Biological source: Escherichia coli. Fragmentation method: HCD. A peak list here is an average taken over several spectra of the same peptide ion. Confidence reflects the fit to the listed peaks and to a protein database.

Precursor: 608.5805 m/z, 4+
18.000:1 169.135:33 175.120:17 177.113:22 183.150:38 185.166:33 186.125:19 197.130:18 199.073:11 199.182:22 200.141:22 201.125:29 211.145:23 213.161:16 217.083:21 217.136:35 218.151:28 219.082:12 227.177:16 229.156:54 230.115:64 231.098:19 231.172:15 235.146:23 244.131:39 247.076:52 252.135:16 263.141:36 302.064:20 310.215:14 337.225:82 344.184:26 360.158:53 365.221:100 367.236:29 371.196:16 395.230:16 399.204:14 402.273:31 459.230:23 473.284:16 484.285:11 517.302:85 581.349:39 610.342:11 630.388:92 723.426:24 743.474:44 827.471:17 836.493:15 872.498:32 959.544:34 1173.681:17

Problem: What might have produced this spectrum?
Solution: MDLVDSVEAGKLTISELIDALAK [99%]

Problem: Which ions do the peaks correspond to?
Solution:
y2 +AK: 218.151
y4 +AL: 402.273
y5 +D: 517.302
y6 +I: 630.388
y7 +L: 743.474
y9 +SE: 959.544
y11 +TI: 1173.681
y16++: 836.493
b2 +MD: 247.076
b3 +L: 360.158
b4 +V: 459.230
y2-H2O: 200.141
y2-NH3: 201.125
y16-H2O++: 827.471
a2: 219.082
int. DALA: 371.196